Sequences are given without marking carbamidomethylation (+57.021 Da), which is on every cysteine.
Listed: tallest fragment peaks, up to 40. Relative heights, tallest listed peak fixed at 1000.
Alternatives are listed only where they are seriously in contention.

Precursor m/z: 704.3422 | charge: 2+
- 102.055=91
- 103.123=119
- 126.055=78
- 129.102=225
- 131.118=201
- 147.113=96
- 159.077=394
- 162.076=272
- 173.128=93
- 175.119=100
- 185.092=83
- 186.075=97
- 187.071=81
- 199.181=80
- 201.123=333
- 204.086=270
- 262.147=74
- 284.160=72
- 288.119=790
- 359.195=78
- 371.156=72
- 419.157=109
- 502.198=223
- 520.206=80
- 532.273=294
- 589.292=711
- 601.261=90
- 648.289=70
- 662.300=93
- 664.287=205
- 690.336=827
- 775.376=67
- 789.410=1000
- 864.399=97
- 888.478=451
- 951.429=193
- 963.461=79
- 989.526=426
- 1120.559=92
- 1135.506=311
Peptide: TGEMTVVTGPSGSGK - 99%
Modified residues: none
Precursor error: -0.9 ppm
Matched intensity: 71%
Bonds covered: 9 of 14
Peaks accounted for: imm. E (102.055) | y1-H2O (129.102) | y1 (147.113) | b2 (159.077) | TV-CO internal (173.128) | PS internal (185.092) | GE internal (187.071) | TV internal (201.123) | b3 (288.119) | b4 (419.157) | b5-H2O (502.198) | b5 (520.206) | y6 (532.273) | y7 (589.292) | b6-H2O (601.261) | y8 (690.336) | y9 (789.410) | y10 (888.478) | y11 (989.526) | y12 (1120.559)

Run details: Digestion of the proteins employed trypsin. The mass spectrometer used was Q Exactive HF, with HCD as the fragmentation method.